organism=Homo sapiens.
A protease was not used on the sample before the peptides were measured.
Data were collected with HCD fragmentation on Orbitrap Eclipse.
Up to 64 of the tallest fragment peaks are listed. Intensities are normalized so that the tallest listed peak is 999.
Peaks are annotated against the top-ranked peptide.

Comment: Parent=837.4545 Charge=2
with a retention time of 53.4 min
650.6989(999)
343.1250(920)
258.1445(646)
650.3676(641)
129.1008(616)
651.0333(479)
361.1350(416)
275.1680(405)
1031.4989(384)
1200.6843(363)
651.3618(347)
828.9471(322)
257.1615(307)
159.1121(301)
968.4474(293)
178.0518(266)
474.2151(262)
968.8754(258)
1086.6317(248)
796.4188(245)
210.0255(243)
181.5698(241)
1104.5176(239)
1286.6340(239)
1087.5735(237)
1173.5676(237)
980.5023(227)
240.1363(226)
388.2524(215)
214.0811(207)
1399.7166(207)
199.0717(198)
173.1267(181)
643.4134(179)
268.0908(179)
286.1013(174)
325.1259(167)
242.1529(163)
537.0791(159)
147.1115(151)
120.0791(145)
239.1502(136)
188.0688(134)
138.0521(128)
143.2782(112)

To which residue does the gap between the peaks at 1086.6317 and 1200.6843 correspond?
The two peaks differ by 114.0526; this matches asparagine (N), residue mass 114.0429.

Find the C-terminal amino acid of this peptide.
K, that is, lysine.

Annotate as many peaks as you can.
147.1115 = y1; 275.1680 = y2; 388.2524 = y3; 643.4134 = y6; 1086.6317 = y10; 1200.6843 = y11; 361.1350 = b4; 474.2151 = b5; 1031.4989 = b10; 1173.5676 = b12; 1286.6340 = b13; 1399.7166 = b14; 129.1008 = y1-H2O; 258.1445 = y2-NH3; 199.0717 = b2-H2O; 286.1013 = b3-H2O; 343.1250 = b4-H2O; 828.9471 = precursor-NH3(2+)

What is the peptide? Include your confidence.
[Acetyl]-SSSGLNSEKVAALIQK (99%)

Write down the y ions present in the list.
y1, y2, y3, y6, y10 and y11.